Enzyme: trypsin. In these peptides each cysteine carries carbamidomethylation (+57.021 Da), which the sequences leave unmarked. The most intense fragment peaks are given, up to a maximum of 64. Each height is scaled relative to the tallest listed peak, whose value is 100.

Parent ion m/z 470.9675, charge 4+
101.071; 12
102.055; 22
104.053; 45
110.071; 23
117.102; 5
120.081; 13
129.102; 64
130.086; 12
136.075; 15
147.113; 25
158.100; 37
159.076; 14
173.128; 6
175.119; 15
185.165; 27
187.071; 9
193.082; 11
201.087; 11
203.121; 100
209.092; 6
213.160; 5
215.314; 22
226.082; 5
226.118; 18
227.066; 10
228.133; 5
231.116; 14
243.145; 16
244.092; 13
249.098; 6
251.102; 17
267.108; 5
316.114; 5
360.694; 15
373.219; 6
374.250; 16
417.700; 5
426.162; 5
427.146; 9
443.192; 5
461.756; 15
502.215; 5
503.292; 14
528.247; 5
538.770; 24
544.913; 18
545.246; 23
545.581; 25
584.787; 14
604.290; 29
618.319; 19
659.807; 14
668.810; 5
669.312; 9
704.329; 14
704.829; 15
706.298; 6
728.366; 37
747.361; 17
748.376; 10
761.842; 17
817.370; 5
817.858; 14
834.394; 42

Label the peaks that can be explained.
101.071 (immonium Q), 102.055 (immonium E), 104.053 (immonium M), 129.102 (y1-H2O), 130.086 (y1-NH3), 147.113 (y1), 159.076 (int. DA-CO), 187.071 (int. DA), 201.087 (int. AE), 203.121 (a2), 228.133 (int. VQ), 231.116 (b2), 243.145 (y4-H2O²⁺), 244.092 (int. QD), 316.114 (int. DAE), 374.250 (y3), 417.700 (y7²⁺), 503.292 (y4), 538.770 (y9²⁺), 604.290 (y10²⁺), 618.319 (y5), 659.807 (y11-H2O²⁺), 668.810 (y11²⁺), 704.329 (y12²⁺), 704.829 (y12²⁺ iso1), 747.361 (y6), 761.842 (y13²⁺), 817.370 (y7-NH3), 834.394 (y7)

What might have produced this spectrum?
- MVQDAEMNKSEDEARK (99%)

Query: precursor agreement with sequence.
The deviation from the calculated m/z of 470.9674 is +0.3 ppm.

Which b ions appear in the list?
b2.

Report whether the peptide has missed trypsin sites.
Missed cleavages: 2; C-terminal to K9 and R15.